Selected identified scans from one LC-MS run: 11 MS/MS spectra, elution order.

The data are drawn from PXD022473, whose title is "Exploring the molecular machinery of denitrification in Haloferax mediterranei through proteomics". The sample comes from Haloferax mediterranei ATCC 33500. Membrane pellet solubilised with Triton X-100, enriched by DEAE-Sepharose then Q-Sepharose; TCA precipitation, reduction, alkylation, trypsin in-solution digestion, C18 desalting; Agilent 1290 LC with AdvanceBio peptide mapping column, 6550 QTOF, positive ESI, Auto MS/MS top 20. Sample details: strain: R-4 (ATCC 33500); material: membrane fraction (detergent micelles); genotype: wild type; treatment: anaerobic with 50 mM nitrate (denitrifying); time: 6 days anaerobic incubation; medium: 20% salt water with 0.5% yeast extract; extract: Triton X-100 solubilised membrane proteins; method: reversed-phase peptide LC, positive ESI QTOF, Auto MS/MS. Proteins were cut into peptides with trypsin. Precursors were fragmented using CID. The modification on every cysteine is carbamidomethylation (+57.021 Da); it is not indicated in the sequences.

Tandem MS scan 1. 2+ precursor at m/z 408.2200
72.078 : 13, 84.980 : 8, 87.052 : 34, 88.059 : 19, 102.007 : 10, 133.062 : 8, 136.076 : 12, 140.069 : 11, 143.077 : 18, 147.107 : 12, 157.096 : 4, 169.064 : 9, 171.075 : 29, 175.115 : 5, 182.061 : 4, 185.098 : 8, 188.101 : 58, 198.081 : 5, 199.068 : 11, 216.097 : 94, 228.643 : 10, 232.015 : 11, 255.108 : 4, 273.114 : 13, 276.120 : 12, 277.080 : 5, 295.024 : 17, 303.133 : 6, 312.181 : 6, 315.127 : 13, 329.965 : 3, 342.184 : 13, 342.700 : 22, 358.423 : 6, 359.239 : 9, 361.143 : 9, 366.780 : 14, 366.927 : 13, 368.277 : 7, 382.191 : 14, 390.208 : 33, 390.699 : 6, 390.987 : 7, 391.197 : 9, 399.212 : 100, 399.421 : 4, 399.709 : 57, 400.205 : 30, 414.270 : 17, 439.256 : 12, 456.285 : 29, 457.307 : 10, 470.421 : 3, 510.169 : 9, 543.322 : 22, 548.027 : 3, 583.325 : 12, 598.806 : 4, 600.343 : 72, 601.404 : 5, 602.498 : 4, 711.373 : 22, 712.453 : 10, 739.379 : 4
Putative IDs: {"NTGSPALR": "95%"}
Cleavages seen: 5 of 7; Organism: Haloferax mediterranei
Peak assignments: 175.115 y1; 359.239 y3; 456.285 y4; 543.322 y5; 600.343 y6; 216.097 b2; 273.114 b3; 439.256 y4-NH3; 583.325 y6-NH3; 199.068 b2-NH3; 255.108 b3-H2O; 188.101 a2; 399.212 prec-H2O^2; 399.709 prec-NH3^2

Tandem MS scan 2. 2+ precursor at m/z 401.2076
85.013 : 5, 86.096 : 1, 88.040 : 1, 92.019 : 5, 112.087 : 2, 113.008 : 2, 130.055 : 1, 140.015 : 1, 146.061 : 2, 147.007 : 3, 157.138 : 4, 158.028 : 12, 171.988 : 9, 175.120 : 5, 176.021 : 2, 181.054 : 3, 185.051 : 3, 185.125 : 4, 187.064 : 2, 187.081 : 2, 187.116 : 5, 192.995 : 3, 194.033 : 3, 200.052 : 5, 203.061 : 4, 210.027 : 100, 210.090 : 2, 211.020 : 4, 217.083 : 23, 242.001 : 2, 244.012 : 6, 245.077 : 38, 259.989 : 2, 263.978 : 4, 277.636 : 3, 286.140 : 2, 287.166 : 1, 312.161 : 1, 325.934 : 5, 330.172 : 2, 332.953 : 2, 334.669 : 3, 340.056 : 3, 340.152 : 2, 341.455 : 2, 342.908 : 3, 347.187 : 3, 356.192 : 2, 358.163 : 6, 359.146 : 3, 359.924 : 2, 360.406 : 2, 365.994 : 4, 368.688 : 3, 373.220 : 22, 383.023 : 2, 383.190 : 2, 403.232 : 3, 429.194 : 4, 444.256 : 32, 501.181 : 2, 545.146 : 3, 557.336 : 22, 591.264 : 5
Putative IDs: {"DEIAPTR": "90%"}
Cleavages seen: 4 of 6
Peak assignments: 175.120 y1; 373.220 y3; 444.256 y4; 557.336 y5; 245.077 b2; 358.163 b3; 429.194 b4; 356.192 y3-NH3; 340.152 b3-H2O; 88.040 a1; 217.083 a2; 330.172 a3; 86.096 imm. L/I; 112.087 imm. R-NH3

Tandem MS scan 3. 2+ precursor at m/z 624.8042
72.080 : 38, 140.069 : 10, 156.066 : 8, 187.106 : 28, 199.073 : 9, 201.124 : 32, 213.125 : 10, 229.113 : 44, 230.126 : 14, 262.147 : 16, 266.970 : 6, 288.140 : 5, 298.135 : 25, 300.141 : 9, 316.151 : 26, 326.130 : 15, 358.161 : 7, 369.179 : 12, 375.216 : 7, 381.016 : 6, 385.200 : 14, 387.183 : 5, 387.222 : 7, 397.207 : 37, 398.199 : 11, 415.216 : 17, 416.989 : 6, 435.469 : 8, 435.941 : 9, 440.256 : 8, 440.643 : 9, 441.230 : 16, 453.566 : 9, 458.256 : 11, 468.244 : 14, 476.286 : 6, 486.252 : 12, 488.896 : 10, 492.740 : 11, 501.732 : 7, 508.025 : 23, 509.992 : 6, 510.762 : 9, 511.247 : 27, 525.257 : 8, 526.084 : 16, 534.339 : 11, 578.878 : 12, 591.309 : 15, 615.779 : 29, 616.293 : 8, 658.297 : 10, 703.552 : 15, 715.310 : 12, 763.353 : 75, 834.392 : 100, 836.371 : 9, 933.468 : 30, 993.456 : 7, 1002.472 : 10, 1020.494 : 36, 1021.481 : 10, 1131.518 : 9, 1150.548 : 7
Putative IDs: {"VESVAGDDTLSR": "99%"}
Cleavages seen: 7 of 11; Organism: Haloferax mediterranei
Peak assignments: 262.147 y2; 476.286 y4; 591.309 y5; 763.353 y7; 834.392 y8; 933.468 y9; 1020.494 y10; 510.762 y10^2; 316.151 b3; 415.216 b4; 486.252 b5; 658.297 b7; 1002.472 y10-H2O; 1131.518 y11-H2O; 298.135 b3-H2O; 397.207 b4-H2O; 468.244 b5-H2O; 525.257 b6-H2O; 201.124 a2; 387.222 a4; 616.293 prec-NH3^2; 187.106 int(SV); 72.080 imm. V

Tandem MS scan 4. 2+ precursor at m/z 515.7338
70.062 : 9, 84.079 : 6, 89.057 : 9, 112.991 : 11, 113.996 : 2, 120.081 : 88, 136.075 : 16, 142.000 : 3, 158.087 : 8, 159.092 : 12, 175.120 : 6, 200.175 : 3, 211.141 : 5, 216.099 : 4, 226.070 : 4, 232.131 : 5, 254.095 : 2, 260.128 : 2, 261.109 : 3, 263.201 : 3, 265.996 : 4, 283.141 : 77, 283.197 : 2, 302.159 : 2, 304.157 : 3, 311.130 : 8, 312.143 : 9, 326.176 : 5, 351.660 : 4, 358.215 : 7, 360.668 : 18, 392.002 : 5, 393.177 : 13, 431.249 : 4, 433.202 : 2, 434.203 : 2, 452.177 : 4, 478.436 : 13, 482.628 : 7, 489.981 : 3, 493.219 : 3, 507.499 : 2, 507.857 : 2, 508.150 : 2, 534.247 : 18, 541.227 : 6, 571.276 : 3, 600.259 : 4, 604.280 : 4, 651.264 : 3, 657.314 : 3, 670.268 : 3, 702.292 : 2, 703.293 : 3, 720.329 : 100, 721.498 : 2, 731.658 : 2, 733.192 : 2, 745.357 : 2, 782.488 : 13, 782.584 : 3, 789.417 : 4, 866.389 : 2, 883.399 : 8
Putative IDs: {"FYWTEER": "99%"}
Cleavages seen: 6 of 6; Organism: Haloferax mediterranei
Peak assignments: 175.120 y1; 304.157 y2; 433.202 y3; 534.247 y4; 720.329 y5; 360.668 y5^2; 883.399 y6; 703.293 y5-NH3; 351.660 y5-H2O^2; 283.141 a2; 120.081 imm. F; 136.075 imm. Y; 159.092 imm. W

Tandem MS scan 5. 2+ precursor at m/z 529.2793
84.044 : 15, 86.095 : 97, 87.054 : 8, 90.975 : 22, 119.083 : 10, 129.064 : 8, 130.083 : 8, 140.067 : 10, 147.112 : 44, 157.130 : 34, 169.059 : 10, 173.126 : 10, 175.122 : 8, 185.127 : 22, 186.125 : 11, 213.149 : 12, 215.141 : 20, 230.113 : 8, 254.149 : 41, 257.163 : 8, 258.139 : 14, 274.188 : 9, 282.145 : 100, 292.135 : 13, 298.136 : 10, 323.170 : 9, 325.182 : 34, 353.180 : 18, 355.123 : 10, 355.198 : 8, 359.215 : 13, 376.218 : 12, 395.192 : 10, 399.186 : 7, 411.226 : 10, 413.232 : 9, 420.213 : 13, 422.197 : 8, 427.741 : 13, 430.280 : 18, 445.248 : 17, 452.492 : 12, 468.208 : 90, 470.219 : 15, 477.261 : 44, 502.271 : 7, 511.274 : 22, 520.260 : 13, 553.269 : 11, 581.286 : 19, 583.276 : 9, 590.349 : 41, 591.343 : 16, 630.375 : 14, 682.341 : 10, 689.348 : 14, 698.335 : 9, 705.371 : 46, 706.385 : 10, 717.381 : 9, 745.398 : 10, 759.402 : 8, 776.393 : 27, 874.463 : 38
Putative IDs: {"[Gln->pyro-Glu]-QGIADLTTQK": "99%"}
Cleavages seen: 7 of 9; Organism: Haloferax mediterranei
Peak assignments: 147.112 y1; 376.218 y3; 477.261 y4; 590.349 y5; 705.371 y6; 445.248 y8^2; 169.059 b2; 282.145 b3; 353.180 b4; 468.208 b5; 581.286 b6; 682.341 b7; 130.083 y1-NH3; 258.139 y2-NH3; 759.402 y7-NH3; 84.044 a1; 254.149 a3; 185.127 int(IA); 230.113 int(TQ); 86.095 imm. L/I

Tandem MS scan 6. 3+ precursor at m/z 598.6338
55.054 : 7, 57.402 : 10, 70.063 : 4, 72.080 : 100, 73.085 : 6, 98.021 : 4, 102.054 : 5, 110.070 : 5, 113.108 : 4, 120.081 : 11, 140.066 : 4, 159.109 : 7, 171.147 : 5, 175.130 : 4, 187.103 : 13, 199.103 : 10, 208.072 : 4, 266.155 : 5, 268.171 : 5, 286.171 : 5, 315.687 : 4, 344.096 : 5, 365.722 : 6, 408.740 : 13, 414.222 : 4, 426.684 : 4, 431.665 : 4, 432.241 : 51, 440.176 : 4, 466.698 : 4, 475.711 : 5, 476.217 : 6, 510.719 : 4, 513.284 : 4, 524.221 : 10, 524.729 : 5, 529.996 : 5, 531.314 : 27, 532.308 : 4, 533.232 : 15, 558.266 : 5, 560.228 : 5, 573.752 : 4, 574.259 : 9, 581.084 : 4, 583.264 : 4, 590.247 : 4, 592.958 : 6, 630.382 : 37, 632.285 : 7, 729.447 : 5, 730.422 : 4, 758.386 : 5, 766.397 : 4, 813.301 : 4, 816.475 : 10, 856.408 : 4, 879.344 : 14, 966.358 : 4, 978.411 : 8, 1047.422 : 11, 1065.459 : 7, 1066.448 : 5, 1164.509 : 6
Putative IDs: {"FDDRTDEVSVVVPTSK": "90%"}
Cleavages seen: 7 of 15; Organism: Haloferax mediterranei
Peak assignments: 432.241 y4; 531.314 y5; 266.155 y5^2; 630.382 y6; 729.447 y7; 816.475 y8; 408.740 y8^2; 766.397 y14^2; 879.344 b7; 440.176 b7^2; 978.411 b8; 1065.459 b9; 533.232 b9^2; 1164.509 b10; 632.285 b11^2; 431.665 b7-NH3^2; 1047.422 b9-H2O; 524.221 b9-H2O^2; 573.752 b10-H2O^2; 574.259 b10-NH3^2; 592.958 prec-NH3^3; 70.063 imm. P; 72.080 imm. V; 102.054 imm. E; 120.081 imm. F

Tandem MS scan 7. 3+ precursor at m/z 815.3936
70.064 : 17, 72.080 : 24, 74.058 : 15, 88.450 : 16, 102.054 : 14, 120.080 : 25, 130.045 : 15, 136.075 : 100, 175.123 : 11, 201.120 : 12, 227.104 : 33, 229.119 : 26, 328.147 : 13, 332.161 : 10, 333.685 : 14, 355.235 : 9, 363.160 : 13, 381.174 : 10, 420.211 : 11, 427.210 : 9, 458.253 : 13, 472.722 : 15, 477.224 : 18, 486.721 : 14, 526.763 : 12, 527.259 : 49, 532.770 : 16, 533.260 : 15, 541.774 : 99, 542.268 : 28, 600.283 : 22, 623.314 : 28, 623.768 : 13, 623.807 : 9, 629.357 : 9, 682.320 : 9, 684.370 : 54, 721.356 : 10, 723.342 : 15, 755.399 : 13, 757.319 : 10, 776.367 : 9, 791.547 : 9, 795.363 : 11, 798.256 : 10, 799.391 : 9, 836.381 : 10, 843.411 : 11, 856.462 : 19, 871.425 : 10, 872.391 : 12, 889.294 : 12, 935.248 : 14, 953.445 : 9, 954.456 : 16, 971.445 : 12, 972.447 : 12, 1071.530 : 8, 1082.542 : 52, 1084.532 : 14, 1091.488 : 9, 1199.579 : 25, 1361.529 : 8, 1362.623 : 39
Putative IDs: {"HALDGQTFTVEYPETAPEVSPR": "90%"}
Cleavages seen: 7 of 21; Organism: Haloferax mediterranei
Peak assignments: 684.370 y6; 755.399 y7; 856.462 y8; 1082.542 y10; 541.774 y10^2; 623.314 y11^2; 723.342 b7; 971.445 b9; 1199.579 b11; 600.283 b11^2; 1362.623 b12; 333.685 y6-H2O^2; 420.211 y8-NH3^2; 532.770 y10-H2O^2; 533.260 y10-NH3^2; 953.445 b9-H2O; 477.224 b9-H2O^2; 526.763 b10-H2O^2; 527.259 b10-NH3^2; 836.381 b15-H2O^2; 872.391 b16-NH3^2; 201.120 int(TV); 227.104 int(PE); 229.119 int(LD); 328.147 int(PET); 70.064 imm. P; 72.080 imm. V; 74.058 imm. T; 102.054 imm. E; 120.080 imm. F; 136.075 imm. Y; 972.447 b9+i

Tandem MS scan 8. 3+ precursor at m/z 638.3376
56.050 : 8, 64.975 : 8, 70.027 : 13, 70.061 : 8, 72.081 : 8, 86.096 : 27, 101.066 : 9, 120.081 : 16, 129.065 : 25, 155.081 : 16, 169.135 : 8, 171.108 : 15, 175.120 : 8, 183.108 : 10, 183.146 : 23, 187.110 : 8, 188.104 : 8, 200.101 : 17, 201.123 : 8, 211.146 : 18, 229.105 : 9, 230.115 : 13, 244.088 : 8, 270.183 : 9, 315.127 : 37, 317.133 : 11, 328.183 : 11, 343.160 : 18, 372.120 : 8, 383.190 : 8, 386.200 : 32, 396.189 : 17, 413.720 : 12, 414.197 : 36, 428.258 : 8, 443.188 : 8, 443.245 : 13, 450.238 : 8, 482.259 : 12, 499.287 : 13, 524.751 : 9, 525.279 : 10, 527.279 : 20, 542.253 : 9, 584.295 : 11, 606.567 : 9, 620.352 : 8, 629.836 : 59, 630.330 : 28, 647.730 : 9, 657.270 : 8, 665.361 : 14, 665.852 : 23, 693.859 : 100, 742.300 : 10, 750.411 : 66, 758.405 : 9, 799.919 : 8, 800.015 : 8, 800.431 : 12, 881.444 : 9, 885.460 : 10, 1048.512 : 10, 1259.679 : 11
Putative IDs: {"AGADVLGAPLYQHLGGAFR": "99%"}
Cleavages seen: 12 of 18; Organism: Haloferax mediterranei
Peak assignments: 175.120 y1; 450.238 y4; 620.352 y6; 885.460 y8; 443.245 y8^2; 1048.512 y9; 629.836 y11^2; 665.361 y12^2; 693.859 y13^2; 750.411 y14^2; 129.065 b2; 200.101 b3; 315.127 b4; 414.197 b5; 527.279 b6; 584.295 b7; 396.189 b5-H2O; 386.200 a5; 499.287 a6; 328.183 int(DVL); 343.160 int(GADV); 72.081 imm. V; 86.096 imm. L/I; 120.081 imm. F

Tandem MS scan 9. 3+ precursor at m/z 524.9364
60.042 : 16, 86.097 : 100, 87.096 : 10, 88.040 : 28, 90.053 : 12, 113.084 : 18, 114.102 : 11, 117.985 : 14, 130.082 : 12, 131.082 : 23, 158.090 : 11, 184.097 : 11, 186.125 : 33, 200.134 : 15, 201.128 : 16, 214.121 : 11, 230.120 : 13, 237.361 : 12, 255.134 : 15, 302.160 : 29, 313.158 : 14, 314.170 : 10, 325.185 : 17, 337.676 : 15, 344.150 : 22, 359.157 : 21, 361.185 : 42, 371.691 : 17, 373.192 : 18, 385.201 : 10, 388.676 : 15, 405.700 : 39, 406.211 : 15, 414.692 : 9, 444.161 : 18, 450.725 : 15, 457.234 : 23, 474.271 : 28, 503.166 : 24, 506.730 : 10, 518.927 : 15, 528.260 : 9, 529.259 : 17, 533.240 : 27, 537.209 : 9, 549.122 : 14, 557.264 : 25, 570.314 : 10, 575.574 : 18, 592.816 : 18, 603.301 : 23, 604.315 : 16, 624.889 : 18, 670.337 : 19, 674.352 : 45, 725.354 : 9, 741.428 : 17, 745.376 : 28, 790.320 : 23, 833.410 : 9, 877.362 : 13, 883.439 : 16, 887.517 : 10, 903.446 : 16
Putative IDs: {"NVDDLIASAAELADR": "90%"}
Cleavages seen: 8 of 14; Organism: Haloferax mediterranei
Peak assignments: 361.185 y3; 474.271 y4; 603.301 y5; 302.160 y5^2; 674.352 y6; 337.676 y6^2; 745.376 y7; 373.192 y7^2; 903.446 y9; 214.121 b2; 557.264 b5; 670.337 b6; 158.090 y1-NH3; 344.150 y3-NH3; 457.234 y4-NH3; 186.125 a2; 529.259 a5; 518.927 prec-H2O^3; 314.170 int(AEL); 359.157 int(SAAE); 86.097 imm. L/I; 88.040 imm. D

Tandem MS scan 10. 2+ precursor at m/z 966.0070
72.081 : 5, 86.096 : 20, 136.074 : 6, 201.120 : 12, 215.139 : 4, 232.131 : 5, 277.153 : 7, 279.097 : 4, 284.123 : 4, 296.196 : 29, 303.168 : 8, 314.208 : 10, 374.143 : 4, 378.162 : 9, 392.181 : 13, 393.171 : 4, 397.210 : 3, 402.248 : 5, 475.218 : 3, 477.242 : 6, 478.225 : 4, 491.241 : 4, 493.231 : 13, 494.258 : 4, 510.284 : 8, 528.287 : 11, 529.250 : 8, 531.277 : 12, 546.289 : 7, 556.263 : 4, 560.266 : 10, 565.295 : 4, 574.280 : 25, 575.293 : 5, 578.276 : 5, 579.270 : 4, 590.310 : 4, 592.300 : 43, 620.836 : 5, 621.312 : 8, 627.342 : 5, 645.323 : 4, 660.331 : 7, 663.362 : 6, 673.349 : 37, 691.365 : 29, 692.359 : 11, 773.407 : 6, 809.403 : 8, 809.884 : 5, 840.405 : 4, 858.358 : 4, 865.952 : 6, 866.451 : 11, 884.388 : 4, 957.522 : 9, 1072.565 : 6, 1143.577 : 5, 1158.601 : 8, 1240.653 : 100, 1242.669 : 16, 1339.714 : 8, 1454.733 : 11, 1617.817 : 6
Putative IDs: {"VTIYDVPADALIEEVAGR": "99%"}
Cleavages seen: 10 of 17; Organism: Haloferax mediterranei
Peak assignments: 402.248 y4; 660.331 y6; 773.407 y7; 957.522 y9; 1072.565 y10; 1240.653 y12; 620.836 y12^2; 1339.714 y13; 1454.733 y14; 1617.817 y15; 809.403 y15^2; 865.952 y16^2; 201.120 b2; 314.208 b3; 592.300 b5; 691.365 b6; 1158.601 b11; 296.196 b3-H2O; 574.280 b5-H2O; 673.349 b6-H2O; 215.139 int(TI); 277.153 int(IY); 279.097 int(YD); 284.123 int(PAD); 392.181 int(IYD); 475.218 int(YDVP); 493.231 int(TIYD); 72.081 imm. V; 86.096 imm. L/I; 136.074 imm. Y; 866.451 y16^2+i

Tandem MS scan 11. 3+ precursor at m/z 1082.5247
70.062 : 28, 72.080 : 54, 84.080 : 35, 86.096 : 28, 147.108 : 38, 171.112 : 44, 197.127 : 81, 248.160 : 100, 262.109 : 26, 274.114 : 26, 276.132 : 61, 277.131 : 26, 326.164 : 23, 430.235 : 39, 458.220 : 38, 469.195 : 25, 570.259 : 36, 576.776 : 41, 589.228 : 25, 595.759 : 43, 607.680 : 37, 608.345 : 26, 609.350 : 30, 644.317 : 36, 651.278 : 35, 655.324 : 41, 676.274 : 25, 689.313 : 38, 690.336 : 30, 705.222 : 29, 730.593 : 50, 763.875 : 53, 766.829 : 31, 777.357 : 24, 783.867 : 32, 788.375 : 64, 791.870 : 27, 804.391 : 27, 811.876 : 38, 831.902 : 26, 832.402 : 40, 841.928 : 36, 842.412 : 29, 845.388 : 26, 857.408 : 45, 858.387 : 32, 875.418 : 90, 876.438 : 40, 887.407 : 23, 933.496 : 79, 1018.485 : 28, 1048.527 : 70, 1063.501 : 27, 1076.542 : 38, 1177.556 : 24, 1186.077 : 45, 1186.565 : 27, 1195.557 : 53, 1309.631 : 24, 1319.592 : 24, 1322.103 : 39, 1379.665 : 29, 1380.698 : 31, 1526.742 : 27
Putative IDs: {"AVTDAFGNVPSEFLDVGFALM[Oxidation]DPVENFVTK": "90%"}
Cleavages seen: 11 of 29; Organism: Haloferax mediterranei
Peak assignments: 248.160 y2; 608.345 y5; 933.496 y8; 1048.527 y9; 1195.557 y10; 1379.665 y12; 690.336 y12^2; 1526.742 y13; 763.875 y13^2; 841.928 y15^2; 1186.077 y21^2; 171.112 b2; 458.220 b5; 875.418 b9; 1177.556 y10-H2O; 783.867 y14-NH3^2; 644.317 b7-H2O; 857.408 b9-H2O; 858.387 b9-NH3; 1076.542 prec-H2O^3; 197.127 int(VP); 276.132 int(AFG); 689.313 int(PSEFLD); 70.062 imm. P; 72.080 imm. V; 84.080 imm. K-NH3; 86.096 imm. L/I